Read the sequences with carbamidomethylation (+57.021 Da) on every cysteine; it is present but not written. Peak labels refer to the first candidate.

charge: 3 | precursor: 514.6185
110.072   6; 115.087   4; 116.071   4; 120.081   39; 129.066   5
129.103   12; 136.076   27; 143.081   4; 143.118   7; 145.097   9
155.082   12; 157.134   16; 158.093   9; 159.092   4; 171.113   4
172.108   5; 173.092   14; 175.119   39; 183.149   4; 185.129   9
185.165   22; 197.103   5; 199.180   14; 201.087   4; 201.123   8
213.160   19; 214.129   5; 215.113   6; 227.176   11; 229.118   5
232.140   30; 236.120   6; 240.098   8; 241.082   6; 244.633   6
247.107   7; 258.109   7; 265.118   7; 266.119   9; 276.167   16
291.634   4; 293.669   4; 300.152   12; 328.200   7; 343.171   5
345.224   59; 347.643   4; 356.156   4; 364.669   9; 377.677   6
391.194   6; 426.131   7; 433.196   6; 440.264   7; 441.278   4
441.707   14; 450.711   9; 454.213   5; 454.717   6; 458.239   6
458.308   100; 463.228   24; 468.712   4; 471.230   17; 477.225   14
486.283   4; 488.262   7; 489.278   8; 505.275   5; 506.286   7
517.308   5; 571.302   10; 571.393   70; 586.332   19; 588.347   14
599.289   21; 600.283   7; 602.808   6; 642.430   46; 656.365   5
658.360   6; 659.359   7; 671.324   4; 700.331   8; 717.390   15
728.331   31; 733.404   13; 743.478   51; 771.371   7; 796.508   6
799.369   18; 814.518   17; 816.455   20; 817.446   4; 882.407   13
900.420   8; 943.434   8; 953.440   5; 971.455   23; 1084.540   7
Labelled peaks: 458.308 is y4; 571.393 is y5; 345.224 is y3; 743.478 is y7; 642.430 is y6; 175.119 is y1; 728.331 is b6; 232.140 is y2; 971.455 is b9; 599.289 is b5; 799.369 is b7; 814.518 is y8; 471.230 is b4; 157.134 is int. AI-CO; 173.092 is int. AT; 441.707 is b8-H2O++; 477.225 is b9-H2O++; 199.180 is int. IL-CO; 882.407 is b8-H2O; 300.152 is b5++; 155.082 is int. AT-H2O; 227.176 is int. IL; 158.093 is y1-NH3; 364.669 is b6++; 185.129 is int. AI; 450.711 is b8++; 145.097 is int. AT-CO; 900.420 is b8; 240.098 is int. EQ-H2O; 143.118 is int. LG-CO; 1084.540 is b10; 771.371 is a7; 258.109 is int. EQ; 328.200 is y3-NH3; 796.508 is y8-H2O; 215.113 is y2-NH3; 236.120 is b4++; 953.440 is b9-H2O; 343.171 is b3; 197.103 is b2-NH3; 214.129 is b2; 171.113 is int. LG; 291.634 is b5-NH3++; 356.156 is b6-NH3++; 201.087 is int. EA; 441.278 is y4-NH3
Peptide matches:
1. GREQQEATAILLGR | 0.99
Modified residues: none
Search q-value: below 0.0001
Source protein: Bacterial bifunctional deaminase-reductase C-terminal domain-containing protein (FRAAL4173, Q0RI56)
Observed mass: 1540.834 Da
Stretches of unproven order: G1-R2
Probable co-eluting peptide: VLVEAAITGR (2+, m/z 514.81): 213.160 is b2; 517.308 is y5; 588.347 is y6; 717.390 is y7; 816.455 is y8

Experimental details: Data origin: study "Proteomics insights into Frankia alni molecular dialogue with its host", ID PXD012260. The sample comes from Frankia alni ACN14a. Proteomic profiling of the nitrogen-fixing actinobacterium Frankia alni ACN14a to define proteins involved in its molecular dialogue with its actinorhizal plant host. The enzyme used for digestion was trypsin. Instrument | Q Exactive.